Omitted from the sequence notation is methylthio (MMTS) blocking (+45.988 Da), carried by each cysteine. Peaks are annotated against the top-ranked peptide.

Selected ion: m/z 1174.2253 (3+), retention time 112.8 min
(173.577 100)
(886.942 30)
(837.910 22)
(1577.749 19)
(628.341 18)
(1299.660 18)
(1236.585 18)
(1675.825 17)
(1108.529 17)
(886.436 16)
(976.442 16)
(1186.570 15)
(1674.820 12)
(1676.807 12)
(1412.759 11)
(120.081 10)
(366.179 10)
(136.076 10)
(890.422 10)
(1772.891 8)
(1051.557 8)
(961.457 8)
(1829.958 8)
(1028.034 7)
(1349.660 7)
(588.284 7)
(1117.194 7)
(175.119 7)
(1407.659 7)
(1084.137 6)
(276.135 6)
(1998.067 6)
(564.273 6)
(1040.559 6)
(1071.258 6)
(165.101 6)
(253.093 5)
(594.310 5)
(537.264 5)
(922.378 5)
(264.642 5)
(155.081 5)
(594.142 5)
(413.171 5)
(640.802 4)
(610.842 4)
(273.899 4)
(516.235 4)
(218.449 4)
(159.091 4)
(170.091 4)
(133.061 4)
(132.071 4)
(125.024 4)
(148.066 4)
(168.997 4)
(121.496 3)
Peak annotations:
- 886.942: y15^2 isotope
- 837.910: y14^2
- 1577.749: y13
- 628.341: y5
- 1299.660: b12
- 1236.585: y10
- 1675.825: y14 isotope
- 1108.529: y9
- 886.436: y15^2
- 976.442: b9
- 1186.570: b11
- 1674.820: y14
- 1412.759: b13
- 120.081: imm. F
- 366.179: b3
- 890.422: y7
- 961.457: y8
- 1349.660: y11
- 175.119: y1
- 276.135: QF internal
- 564.273: b5
- 253.093: b2
- 155.081: PG internal
Call: DHLPTPGEEPLILMCGPPPMIQFACLPNLER
How sure: 99%
Precursor mass error: -0.4 ppm | Taxon: Mus musculus | Residues the ladder does not order: D1-H2, P4-T5, P6-E9, P10-L11, M14-G16, P19-M20, C25-L26, P27-E30

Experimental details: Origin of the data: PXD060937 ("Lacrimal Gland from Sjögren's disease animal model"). Species of origin: Mus musculus. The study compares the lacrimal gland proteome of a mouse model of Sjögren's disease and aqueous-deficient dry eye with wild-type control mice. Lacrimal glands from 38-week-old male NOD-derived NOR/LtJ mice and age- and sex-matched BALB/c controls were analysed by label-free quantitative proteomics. The sample: material: lacrimal gland; strain: NOR/LtJ (NOD-derived); health: Sjögren's disease model (dry eye); time: 38 weeks of age; extract: urea lysate, S-Trap tryptic digest. Digestion: trypsin. The mass spectrometer used was Orbitrap Fusion ETD, with HCD as the fragmentation method.